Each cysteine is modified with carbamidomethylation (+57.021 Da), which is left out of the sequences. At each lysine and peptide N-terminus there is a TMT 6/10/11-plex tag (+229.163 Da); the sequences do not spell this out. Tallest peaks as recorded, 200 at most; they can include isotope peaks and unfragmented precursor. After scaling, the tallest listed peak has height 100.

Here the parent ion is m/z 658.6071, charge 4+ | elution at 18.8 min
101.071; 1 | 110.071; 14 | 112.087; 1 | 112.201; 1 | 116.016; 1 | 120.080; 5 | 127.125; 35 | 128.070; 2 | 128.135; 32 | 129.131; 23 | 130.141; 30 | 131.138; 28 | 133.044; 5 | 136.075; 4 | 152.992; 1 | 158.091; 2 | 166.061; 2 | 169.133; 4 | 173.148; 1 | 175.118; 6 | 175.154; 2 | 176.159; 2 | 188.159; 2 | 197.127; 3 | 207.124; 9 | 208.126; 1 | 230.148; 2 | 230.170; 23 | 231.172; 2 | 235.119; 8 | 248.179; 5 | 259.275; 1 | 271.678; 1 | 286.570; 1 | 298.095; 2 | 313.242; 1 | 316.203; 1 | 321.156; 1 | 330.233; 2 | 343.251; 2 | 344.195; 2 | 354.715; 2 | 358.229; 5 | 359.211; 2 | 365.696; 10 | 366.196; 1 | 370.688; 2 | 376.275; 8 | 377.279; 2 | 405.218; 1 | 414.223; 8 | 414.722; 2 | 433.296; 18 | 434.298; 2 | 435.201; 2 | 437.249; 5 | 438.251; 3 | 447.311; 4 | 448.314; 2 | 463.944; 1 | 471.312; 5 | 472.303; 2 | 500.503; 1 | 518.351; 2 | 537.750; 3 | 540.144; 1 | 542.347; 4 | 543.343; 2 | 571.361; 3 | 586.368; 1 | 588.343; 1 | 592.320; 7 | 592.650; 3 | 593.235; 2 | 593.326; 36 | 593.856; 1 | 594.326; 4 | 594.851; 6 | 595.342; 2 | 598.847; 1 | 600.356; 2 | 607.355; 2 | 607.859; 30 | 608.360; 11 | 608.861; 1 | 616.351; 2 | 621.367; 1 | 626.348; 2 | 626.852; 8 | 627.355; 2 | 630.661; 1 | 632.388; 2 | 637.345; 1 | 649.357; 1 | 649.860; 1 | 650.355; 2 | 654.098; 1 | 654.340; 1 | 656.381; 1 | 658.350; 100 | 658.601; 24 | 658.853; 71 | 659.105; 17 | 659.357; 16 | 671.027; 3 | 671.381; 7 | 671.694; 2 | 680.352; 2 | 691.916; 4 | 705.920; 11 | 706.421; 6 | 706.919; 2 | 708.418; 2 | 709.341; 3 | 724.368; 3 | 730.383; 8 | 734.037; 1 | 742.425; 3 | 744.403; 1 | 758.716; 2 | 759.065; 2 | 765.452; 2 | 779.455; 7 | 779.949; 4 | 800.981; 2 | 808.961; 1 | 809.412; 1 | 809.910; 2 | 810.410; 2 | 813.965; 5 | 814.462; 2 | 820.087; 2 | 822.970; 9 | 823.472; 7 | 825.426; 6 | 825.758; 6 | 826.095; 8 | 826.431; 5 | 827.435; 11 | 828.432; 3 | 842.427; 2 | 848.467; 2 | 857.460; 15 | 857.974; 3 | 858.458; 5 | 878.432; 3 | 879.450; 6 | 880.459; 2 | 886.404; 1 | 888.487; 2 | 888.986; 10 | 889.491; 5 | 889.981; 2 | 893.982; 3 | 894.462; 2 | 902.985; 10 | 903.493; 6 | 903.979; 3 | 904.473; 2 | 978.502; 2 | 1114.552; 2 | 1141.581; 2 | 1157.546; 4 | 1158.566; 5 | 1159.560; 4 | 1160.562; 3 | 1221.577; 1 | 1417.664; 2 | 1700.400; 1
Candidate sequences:
* QLAEADKPVFSCPHCGK (99%)
Modified residues: only the fixed ones | Calculated monoisotopic mass: 2630.3917 Da | Explained intensity: 65% | Cleavages seen: 16 of 16 | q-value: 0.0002 | Precursor neutral mass: 2630.399 Da | Order taken from the database: none
Interpreted peaks: immonium Q at 101.07, immonium H at 110.07, immonium F at 120.08, reporter at 127.13, reporter at 128.14, reporter at 129.13, reporter at 130.14, reporter at 131.14, immonium C(cam) at 133.04, internal PV-CO at 169.13, internal PV at 197.13, internal PH-CO at 207.12, internal PH-CO iso1 at 208.13, cleaved tag at 230.17, cleaved tag iso1 at 231.17, internal PH at 235.12, internal HC at 298.10, a1 at 330.23, internal PVF at 344.20, b1 at 358.23, y4 2+ at 365.70, y4 2+ iso1 at 366.20, y1 at 376.28, y1 iso1 at 377.28, y5 2+ at 414.22, y5 2+ iso1 at 414.72, y2 at 433.30, y2 iso1 at 434.30, b2 at 471.31, y7 2+ at 537.75, b3 at 542.35, y11 3+ at 592.32, y11 3+ iso1 at 592.65, y3 at 593.33, y3 iso1 at 594.33, b7-H2O 2+ at 598.85, b7 2+ at 607.86, b7 2+ iso1 at 608.36, b7 2+ iso2 at 608.86, y12 3+ at 630.66, p-H2O 4+ at 654.10, y13 3+ at 654.34, b8 2+ at 656.38, p 4+ at 658.60, p 4+ iso1 at 658.85, p 4+ iso2 at 659.11, p 4+ iso3 at 659.36, b9 2+ at 705.92, b9 2+ iso1 at 706.42, b9 2+ iso2 at 706.92, y10 2+ at 709.34, y4 at 730.38, b5 at 742.43, b10 2+ at 779.46, b10 2+ iso1 at 779.95, b11-H2O 2+ at 813.97, b11-H2O 2+ iso1 at 814.46, b11 2+ at 822.97, b11 2+ iso1 at 823.47, y5 at 827.44, y5 iso1 at 828.43, b6 at 857.46, b6 iso1 at 858.46, b12-H2O 2+ at 893.98, b12-NH3 2+ at 894.46, b12 2+ at 902.99, b12 2+ iso1 at 903.49, y8 at 1221.58

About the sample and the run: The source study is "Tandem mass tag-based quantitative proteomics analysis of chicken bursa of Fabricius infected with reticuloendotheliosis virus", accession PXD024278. The sample was prepared from Gallus gallus. Recorded for this sample: strain: specific-pathogen-free chicken; material: bursa of Fabricius; fraction: 5. Proteins were proteolysed with trypsin. MS instrument: Q Exactive Plus | fragmentation: HCD.